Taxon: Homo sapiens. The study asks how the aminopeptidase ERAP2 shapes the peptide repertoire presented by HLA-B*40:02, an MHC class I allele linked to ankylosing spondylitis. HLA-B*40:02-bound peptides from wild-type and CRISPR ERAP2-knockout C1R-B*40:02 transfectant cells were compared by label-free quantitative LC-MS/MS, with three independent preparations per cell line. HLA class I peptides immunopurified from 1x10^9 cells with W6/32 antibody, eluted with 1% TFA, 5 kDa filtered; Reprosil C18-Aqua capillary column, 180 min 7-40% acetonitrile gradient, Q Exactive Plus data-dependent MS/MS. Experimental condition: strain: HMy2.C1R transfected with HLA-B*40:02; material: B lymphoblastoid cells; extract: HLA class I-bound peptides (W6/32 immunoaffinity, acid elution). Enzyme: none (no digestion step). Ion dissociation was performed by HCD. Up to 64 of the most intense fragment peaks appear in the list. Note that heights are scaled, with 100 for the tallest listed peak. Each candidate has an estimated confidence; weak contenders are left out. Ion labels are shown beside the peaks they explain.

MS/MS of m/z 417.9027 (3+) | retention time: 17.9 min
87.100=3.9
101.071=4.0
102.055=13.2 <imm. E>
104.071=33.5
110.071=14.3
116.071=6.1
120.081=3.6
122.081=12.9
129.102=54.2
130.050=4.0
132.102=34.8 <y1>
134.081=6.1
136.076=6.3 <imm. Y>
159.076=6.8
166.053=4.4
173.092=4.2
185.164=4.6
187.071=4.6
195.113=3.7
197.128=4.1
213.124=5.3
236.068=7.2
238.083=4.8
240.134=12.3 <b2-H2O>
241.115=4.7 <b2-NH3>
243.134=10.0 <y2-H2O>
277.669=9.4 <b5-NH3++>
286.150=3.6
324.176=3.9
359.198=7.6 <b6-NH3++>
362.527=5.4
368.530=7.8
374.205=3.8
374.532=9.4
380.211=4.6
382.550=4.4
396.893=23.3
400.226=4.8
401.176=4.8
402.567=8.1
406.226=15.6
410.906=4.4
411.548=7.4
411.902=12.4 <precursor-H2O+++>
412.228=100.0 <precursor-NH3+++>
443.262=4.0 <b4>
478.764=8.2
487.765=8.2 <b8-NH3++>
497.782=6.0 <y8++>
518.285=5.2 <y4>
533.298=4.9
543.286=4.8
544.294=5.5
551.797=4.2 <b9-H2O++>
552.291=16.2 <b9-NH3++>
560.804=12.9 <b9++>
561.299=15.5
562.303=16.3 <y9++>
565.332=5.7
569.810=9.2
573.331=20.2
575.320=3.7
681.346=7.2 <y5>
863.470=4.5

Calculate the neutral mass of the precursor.
Mass (neutral) 1250.686 Da, computed as (m/z − 1.00728) × 3.

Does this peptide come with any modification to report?
Nope.

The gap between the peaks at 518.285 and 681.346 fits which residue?
With a residue mass of 163.063, tyrosine (Y) matches the gap of 163.061.

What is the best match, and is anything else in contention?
{"KEKGKYKEEL": "confident"}

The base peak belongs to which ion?
m/z 412.228 is labelled precursor-NH3+++, which refers to the whole peptide after loss of ammonia.